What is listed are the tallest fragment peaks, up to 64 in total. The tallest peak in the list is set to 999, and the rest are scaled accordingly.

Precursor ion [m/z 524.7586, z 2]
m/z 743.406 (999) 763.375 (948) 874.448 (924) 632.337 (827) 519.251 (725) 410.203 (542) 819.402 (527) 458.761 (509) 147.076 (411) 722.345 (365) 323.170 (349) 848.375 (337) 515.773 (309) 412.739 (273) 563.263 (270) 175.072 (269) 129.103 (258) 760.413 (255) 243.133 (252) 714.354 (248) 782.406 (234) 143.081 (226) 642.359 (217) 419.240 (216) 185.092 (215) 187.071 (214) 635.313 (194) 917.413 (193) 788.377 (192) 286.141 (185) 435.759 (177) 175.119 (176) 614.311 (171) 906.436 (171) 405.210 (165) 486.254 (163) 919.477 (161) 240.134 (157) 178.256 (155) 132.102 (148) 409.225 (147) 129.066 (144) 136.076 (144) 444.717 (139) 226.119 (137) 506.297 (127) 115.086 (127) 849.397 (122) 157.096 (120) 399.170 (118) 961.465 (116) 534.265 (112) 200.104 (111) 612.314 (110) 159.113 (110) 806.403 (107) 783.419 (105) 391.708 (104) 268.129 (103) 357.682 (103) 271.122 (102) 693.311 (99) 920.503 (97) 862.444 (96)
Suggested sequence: SSMTRPQEL 99%
Mass error: +0.7 ppm | Bond coverage: 6 of 8 | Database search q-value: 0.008 | Source protein: Protein SON (SON, P18583) | Observed mass: 1047.503 Da
Assigned peaks: 132.102 y1 | 486.254 y4 | 642.359 y5 | 743.406 y6 | 874.448 y7 | 175.072 b2 | 563.263 b5 | 788.377 b7 | 917.413 b8 | 243.133 y2-H2O | 147.076 a2
Probable co-eluting peptide: EGVMLNTER (2+, m/z 524.76): 175.119 y1 | 187.071 b2 | 286.141 b3 | 405.210 y3 | 519.251 y4 | 632.337 y5 | 763.375 y6 | 862.444 y7

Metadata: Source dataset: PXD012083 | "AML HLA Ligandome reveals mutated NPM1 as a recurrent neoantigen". Source organism: Homo sapiens. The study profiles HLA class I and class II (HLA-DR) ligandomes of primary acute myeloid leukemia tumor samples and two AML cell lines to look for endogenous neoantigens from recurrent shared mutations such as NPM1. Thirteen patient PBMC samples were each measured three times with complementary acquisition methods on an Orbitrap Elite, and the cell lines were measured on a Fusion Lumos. Enzyme field: none; sample not digested. Frag. method: HCD.